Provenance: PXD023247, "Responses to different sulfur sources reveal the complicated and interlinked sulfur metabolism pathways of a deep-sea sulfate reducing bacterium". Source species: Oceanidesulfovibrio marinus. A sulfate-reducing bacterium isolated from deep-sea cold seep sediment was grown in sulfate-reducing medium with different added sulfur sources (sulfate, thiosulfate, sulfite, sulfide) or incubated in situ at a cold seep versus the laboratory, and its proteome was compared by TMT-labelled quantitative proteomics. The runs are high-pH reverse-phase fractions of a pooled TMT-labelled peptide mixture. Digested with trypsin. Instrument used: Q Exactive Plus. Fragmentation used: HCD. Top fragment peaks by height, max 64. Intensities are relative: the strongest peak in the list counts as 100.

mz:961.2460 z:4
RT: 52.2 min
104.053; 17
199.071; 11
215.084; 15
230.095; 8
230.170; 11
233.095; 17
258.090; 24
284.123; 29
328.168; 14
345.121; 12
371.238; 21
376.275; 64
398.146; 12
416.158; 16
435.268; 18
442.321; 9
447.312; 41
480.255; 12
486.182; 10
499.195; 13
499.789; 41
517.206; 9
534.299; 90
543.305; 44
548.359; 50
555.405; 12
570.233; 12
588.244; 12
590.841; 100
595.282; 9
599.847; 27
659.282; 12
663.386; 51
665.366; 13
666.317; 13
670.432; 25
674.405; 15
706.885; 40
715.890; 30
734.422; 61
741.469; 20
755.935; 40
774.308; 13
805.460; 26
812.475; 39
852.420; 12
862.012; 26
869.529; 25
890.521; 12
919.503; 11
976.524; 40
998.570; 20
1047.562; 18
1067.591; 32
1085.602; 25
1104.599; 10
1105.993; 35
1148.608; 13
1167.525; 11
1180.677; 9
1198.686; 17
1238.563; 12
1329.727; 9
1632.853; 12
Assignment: [TMT6plex]-K[TMT6plex]LIGSNEFYIVGPESDPADIADAESVADAYAR - very likely
Modified residues: a TMT 6/10/11-plex tag on the N-terminus and a TMT 6/10/11-plex tag on K1 | Molecular formula: C165[13C]8H267N39[15N]2O57 | Precursor error: +2.2 ppm | Share of listed intensity explained: 15% | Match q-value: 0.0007 | Precursor neutral mass: 3840.955 Da
Assigned peaks:
230.170  whole tag
480.255  y4
595.282  y5
666.317  y6
674.405  b8++
755.935  b9++
812.475  b10++
852.420  y8
862.012  b11++
890.521  b12++
1104.599  b16++
1167.525  y11
1238.563  y12
Probable second peptide in the scan: [TMT6plex]-LVLDAQESLMTMAPC[Carbamidomethyl]SATAADC[Carbamidomethyl]ETAGNAADTAK[TMT6plex] (4+, m/z 961.47): y1 376.275, b2 442.321, y2 447.312, y3 548.359, b3 555.405, y4 663.386, b4 670.432, y5 734.422, b5 741.469, y6 805.460, b6 869.529, y7 919.503, y8 976.524, b7 998.570, y9 1047.562, b8 1085.602, y10 1148.608, b9 1198.686, b10 1329.727, b13 1632.853